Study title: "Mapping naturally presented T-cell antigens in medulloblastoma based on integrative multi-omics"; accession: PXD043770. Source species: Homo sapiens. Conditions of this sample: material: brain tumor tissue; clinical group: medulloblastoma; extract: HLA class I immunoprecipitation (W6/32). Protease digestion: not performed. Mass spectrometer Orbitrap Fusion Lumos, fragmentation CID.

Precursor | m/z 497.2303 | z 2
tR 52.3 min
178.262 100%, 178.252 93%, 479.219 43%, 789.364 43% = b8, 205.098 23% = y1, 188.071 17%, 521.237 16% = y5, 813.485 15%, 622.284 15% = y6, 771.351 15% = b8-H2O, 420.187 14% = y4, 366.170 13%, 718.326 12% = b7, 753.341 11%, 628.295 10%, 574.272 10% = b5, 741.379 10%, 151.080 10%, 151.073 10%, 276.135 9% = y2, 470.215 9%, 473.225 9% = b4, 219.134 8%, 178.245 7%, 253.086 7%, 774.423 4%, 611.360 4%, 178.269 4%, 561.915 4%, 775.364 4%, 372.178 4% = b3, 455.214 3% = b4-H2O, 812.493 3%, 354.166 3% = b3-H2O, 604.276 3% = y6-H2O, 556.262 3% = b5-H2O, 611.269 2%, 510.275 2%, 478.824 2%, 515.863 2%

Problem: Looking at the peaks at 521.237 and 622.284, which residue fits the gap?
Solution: The observed gap, 101.047, agrees with the residue mass of threonine (T), 101.048.

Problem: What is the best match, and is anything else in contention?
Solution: EEITTGSAW - 99%

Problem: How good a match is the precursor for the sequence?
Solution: Calculated m/z 497.2298 implies an error of +1.0 ppm.

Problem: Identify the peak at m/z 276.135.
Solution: m/z 276.135 is y2: the last 2 residues (AW), charge 1+.

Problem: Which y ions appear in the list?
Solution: y1, y2, y4, y5 and y6.

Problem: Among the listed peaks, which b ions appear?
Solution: b3, b4, b5, b7 and b8.